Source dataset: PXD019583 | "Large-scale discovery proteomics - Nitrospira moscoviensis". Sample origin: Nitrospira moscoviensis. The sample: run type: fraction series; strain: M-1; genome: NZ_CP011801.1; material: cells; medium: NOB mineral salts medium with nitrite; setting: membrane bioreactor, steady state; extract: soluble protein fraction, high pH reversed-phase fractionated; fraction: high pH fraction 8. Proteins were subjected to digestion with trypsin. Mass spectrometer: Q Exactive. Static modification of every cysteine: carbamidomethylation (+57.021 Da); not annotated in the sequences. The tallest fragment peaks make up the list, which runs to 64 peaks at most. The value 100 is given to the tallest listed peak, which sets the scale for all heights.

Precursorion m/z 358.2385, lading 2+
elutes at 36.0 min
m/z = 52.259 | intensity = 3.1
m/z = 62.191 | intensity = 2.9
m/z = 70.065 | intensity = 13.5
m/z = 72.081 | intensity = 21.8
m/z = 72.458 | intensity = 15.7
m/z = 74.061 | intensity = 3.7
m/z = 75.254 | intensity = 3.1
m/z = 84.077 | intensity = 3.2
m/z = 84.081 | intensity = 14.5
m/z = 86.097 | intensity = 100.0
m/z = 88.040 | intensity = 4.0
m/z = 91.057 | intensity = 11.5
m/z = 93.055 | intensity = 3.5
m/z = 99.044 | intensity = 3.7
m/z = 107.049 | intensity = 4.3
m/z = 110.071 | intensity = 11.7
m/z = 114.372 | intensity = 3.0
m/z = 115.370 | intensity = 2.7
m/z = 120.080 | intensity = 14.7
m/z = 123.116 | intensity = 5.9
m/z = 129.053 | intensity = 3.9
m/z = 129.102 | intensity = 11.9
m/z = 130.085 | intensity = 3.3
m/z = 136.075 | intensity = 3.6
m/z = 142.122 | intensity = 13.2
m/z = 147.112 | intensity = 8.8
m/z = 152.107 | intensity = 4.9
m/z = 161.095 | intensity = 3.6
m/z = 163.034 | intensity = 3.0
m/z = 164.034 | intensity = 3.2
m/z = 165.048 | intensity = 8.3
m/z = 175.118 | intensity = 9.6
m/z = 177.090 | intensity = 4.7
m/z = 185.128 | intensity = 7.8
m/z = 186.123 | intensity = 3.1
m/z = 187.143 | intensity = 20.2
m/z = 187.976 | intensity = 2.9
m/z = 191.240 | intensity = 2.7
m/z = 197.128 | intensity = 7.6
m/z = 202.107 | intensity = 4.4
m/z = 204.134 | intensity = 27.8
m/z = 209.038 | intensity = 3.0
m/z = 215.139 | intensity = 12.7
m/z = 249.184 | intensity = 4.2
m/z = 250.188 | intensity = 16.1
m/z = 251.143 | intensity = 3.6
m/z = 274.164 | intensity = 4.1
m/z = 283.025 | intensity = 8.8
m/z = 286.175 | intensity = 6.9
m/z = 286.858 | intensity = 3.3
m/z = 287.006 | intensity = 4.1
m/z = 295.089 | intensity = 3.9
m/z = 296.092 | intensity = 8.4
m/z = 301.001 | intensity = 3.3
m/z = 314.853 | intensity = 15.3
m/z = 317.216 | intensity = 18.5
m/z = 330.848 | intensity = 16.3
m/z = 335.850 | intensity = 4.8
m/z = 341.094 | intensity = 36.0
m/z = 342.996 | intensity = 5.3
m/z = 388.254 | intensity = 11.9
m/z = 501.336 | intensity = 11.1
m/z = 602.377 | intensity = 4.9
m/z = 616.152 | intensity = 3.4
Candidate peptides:
1. LTLALGK: moderate, 65%
2. LTIALGK: very weak, 35%
Mass alone cannot separate the I and L versions.
Observed mass: 714.462 Da
Assignments, taking the likeliest candidate:
mz,ion
74.061,immonium T
84.081,immonium K-NH3
86.097,immonium L/I
129.102,y1-H2O
130.085,y1-NH3
147.112,y1
186.123,y2-H2O
187.143,a2
197.128,b2-H2O
204.134,y2
215.139,b2
286.175,internal TLA
317.216,y3
388.254,y4
501.336,y5
602.377,y6